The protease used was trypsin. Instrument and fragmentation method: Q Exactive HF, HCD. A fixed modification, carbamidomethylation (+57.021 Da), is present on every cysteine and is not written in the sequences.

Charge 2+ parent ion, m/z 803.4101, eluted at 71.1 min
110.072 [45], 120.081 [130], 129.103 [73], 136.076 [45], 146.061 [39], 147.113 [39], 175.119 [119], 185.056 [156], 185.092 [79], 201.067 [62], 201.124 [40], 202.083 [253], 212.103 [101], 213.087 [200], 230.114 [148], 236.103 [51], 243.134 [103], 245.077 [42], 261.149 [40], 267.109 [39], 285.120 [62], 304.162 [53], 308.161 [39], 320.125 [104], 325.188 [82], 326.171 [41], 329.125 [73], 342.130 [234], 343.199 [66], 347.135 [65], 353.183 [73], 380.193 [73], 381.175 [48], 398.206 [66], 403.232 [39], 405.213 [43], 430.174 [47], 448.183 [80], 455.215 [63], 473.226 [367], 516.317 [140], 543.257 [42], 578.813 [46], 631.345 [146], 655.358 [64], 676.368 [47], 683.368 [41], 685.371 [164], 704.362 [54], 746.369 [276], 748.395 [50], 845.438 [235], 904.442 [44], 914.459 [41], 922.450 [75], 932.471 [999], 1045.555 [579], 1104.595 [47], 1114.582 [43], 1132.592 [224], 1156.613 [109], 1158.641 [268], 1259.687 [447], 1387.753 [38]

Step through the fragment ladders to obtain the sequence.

The precursor has m/z 803.4101 and charge 2+, which gives a neutral mass of 1604.806 Da.

y ions read from the C-terminal end; the starting point is water plus a proton (19.018):
y1 175.119: +156.101 = R
y2 304.162: +129.043 = E
y3 403.232: +99.070 = V
y4 516.317: +113.085 = L/I
y5 631.345: +115.028 = D
y6 746.369: +115.024 = D
y7 845.438: +99.069 = V
y8 932.471: +87.033 = S
y9 1045.555: +113.084 = L/I
y10 1158.641: +113.086 = L/I
y11 1259.687: +101.046 = T
y12 1387.753: +128.066 = Q
From the end of the y ladder to the whole peptide (MH+): 218.06 = a gap consistent with A + M(+15.99), or M + S

b ladder, read from the N-terminal end, beginning with a proton (1.007):
b2 347.135: +346.128 = a gap consistent with C(+57.02) + W
b3 448.183: +101.048 = T

These singly charged ions give only part of the sequence: <gap 218.06>QTLLSVDDLVER. L stands for leucine or isoleucine, which have the same mass.

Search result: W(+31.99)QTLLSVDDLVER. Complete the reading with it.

218.06 Da is W(+31.99), whose residues add up to 218.069.
The peptide's calculated mass is 1604.805 Da.

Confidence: high
Peak identities: {"y8": 932.47, "y9": 1045.56, "y11": 1259.69, "y6": 746.37, "y10": 1158.64, "y7": 845.44, "y12-18^2": 685.37, "QT internal": 230.11, "y5": 631.35, "y4": 516.32, "y1": 175.12, "QT-18 internal": 212.10, "QTL-18 internal": 325.19, "b3": 448.18, "b2-18": 329.13, "QTL internal": 343.20, "b2": 347.14, "y2": 304.16, "b3-18": 430.17, "b4-18": 543.26, "y8-18": 914.46, "LS internal": 201.12, "y3": 403.23, "y12": 1387.75}